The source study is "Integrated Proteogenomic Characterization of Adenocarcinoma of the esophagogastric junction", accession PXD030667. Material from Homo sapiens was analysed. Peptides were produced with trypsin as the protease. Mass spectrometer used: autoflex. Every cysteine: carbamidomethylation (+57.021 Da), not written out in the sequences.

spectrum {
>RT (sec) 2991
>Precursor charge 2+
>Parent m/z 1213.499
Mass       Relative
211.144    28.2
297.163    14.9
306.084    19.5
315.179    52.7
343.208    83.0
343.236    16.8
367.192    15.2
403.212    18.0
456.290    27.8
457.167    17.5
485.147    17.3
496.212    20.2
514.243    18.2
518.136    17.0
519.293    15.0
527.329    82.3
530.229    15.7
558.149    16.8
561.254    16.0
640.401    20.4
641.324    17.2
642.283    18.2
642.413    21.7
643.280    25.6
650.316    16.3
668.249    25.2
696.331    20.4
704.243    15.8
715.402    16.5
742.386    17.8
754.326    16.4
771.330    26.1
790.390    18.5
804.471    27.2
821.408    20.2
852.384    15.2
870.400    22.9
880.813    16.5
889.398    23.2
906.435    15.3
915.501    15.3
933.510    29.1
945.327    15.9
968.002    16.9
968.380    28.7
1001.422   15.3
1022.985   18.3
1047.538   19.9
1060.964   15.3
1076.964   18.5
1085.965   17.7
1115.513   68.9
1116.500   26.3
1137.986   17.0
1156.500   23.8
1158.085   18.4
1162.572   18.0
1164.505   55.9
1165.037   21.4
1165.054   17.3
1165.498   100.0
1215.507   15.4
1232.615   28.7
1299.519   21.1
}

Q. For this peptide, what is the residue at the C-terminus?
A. Arginine, i.e. R.

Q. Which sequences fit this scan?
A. {"WKS(ph)EEEVES(ph)DDEYLALPAR": 0.99}

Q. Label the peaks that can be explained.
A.
b2	315.18
y3	343.21
y4	456.29
y5	527.33
b5-H3PO4	642.28
b6-H3PO4	771.33
b7-H3PO4	870.40
y8-NH3	915.50
b7	968.38
y9	1047.54
y10	1162.57
precursor-H3PO4++	1164.51

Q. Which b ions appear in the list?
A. b2 and b7.